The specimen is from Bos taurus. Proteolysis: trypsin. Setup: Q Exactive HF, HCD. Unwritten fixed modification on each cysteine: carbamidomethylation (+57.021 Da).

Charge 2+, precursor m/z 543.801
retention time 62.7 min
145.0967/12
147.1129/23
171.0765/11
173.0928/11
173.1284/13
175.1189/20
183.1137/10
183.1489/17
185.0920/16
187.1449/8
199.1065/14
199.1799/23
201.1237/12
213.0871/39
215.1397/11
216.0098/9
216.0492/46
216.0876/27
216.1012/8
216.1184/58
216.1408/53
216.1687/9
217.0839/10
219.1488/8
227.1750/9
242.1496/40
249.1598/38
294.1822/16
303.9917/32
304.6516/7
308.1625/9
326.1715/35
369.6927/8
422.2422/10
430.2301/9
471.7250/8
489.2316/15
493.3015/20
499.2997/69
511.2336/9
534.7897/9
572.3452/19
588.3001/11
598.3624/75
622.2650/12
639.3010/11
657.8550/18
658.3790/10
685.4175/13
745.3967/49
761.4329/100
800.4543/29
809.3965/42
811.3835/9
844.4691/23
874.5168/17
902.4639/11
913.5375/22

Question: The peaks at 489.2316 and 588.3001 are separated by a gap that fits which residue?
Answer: That is a gap of 99.0685, so it matches valine (V) (residue mass 99.0684).

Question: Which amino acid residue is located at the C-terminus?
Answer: Arginine (R)

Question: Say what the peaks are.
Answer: y1 175.1189; y5 499.2997; y6 598.3624; y7 761.4329; y8 874.5168; b2 213.0871; b3 326.1715; b4 489.2316; b5 588.3001; b3-H2O 308.1625; a2 185.0920; parent-H2O 2+ 534.7897

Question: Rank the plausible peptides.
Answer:
- DPIYVGGLPR | confident

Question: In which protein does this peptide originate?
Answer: Basement membrane-specific heparan sulfate proteoglycan core protein (LAMA1, F1MEG3), residues 2436 to 2445.

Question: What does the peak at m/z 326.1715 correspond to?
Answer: m/z 326.1715 is labelled b3, which refers to the first 3 residues (DPI), charge 1+.

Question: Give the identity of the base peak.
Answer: mz=761.4329; ion=y7; description=the last 7 residues (YVGGLPR), charge 1+